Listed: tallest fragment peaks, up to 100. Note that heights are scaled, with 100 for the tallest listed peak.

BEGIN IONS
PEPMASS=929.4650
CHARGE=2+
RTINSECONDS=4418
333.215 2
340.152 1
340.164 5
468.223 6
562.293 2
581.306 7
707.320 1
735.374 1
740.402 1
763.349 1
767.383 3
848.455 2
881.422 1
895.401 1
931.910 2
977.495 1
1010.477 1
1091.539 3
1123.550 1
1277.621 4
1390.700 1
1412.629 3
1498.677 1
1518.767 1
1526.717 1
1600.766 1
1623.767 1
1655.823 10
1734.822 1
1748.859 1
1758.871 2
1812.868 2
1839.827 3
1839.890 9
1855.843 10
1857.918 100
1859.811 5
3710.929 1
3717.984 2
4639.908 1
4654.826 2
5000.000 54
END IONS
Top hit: TTHQLWNELC[Carbamidomethyl]ELVSK
Estimated probability: 99%
Elemental formula: C81H128N22O26S | Error: +3.4 ppm | Bond coverage: 10 of 14 | Observed mass: 1856.915 Da
Peak assignments:
333.215  y3
340.164  b3
468.223  b4
581.306  b5
735.374  y6
763.349  b12²⁺
767.383  b6
848.455  y7
881.422  b7
977.495  y8
1010.477  b8
1091.539  y9
1123.550  b9
1277.621  y10
1390.700  y11
1412.629  b11
1518.767  y12
1655.823  y13
1857.918  p

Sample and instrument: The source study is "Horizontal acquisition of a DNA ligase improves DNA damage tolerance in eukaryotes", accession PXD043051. In terms of species, the sample is from Adineta vaga. The sample: material: whole animal soluble protein extract. The digest was prepared with trypsin. MS/MS acquired on timsTOF Pro.